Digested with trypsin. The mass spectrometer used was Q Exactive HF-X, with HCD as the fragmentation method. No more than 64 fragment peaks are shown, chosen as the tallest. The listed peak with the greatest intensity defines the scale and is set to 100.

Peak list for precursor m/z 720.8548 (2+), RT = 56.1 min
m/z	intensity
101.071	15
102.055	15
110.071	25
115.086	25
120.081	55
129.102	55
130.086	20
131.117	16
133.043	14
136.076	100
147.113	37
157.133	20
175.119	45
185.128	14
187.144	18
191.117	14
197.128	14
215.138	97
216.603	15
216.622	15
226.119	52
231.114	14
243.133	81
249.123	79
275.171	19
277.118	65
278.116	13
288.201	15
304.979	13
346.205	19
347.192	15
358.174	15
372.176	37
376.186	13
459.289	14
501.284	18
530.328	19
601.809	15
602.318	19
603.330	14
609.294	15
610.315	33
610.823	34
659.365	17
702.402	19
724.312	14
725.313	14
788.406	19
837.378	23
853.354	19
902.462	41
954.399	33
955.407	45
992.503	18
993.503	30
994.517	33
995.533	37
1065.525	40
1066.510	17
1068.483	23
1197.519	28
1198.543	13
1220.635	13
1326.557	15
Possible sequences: {"EFVYNEEALAAGK": 0.99}
Modifications: none
Chemical formula: C65H97N15O22
Calculated mass: 1439.6933 Da
Error: +1.2 ppm
Matched intensity: 36%
Backbone bonds with an ion: 10 of 12
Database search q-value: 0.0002
Observed mass: 1439.695 Da
Residues the ladder does not order: E1-F2, A11-G12
Marked peaks:
101.071	15	unassigned
102.055	15	a1
110.071	25	unassigned
115.086	25	unassigned
120.081	55	immonium F
129.102	55	y1-H2O
130.086	20	y1-NH3
131.117	16	unassigned
133.043	14	unassigned
136.076	100	immonium Y
147.113	37	y1
157.133	20	unassigned
175.119	45	unassigned
185.128	14	unassigned
187.144	18	unassigned
191.117	14	unassigned
197.128	14	unassigned
215.138	97	unassigned
216.603	15	unassigned
216.622	15	unassigned
226.119	52	unassigned
231.114	14	unassigned
243.133	81	unassigned
249.123	79	a2
275.171	19	y3
277.118	65	b2
278.116	13	unassigned
288.201	15	unassigned
304.979	13	unassigned
346.205	19	y4
347.192	15	unassigned
358.174	15	b3-H2O
372.176	37	unassigned
376.186	13	b3
459.289	14	y5
501.284	18	unassigned
530.328	19	y6
601.809	15	unassigned
602.318	19	unassigned
603.330	14	unassigned
609.294	15	unassigned
610.315	33	unassigned
610.823	34	unassigned
659.365	17	y7
702.402	19	unassigned
724.312	14	unassigned
725.313	14	unassigned
788.406	19	y8
837.378	23	unassigned
853.354	19	unassigned
902.462	41	y9
954.399	33	unassigned
955.407	45	unassigned
992.503	18	unassigned
993.503	30	unassigned
994.517	33	unassigned
995.533	37	unassigned
1065.525	40	y10
1066.510	17	unassigned
1068.483	23	unassigned
1197.519	28	unassigned
1198.543	13	unassigned
1220.635	13	unassigned
1326.557	15	unassigned